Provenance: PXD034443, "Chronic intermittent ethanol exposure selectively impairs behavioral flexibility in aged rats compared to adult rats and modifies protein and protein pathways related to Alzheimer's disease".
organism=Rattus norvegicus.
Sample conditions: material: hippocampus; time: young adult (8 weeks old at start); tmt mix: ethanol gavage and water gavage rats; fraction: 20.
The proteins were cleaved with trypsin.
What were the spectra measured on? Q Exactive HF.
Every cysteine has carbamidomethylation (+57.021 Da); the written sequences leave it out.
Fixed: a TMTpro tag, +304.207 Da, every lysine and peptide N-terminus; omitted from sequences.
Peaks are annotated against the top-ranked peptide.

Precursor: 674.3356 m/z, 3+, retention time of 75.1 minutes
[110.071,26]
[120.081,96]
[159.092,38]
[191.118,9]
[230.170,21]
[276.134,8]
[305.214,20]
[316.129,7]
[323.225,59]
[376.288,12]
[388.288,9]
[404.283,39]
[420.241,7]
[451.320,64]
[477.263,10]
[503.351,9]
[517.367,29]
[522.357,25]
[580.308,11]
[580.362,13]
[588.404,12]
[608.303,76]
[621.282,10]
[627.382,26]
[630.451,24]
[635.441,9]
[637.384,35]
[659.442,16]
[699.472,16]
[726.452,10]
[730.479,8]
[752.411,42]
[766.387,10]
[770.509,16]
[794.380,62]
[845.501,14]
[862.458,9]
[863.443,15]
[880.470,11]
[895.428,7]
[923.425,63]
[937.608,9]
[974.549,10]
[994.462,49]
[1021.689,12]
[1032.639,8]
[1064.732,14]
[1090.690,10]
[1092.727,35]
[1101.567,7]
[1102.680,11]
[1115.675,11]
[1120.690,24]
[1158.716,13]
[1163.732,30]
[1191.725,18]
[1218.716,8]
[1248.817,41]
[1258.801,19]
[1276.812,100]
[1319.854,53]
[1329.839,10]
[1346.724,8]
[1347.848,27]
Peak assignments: 120.081 F immonium; 159.092 W immonium; 305.214 intact tag; 420.241 b1; 451.320 y1; 477.263 b2; 580.308 a3; 580.362 y2; 608.303 b3; 637.384 y3; 752.411 y4; 766.387 a4; 794.380 b4; 862.458 y5-H2O; 863.443 y5-NH3; 880.470 y5; 895.428 a5; 923.425 b5; 994.462 b6
Hits: {"DGMWEAFQDGEK": "99%"}
Modified residues: only the fixed ones | Chemical formula: C77[13C]14H135N17[15N]4O28S | Monoisotopic mass: 2019.9857 Da | Bond coverage: 11 of 11 | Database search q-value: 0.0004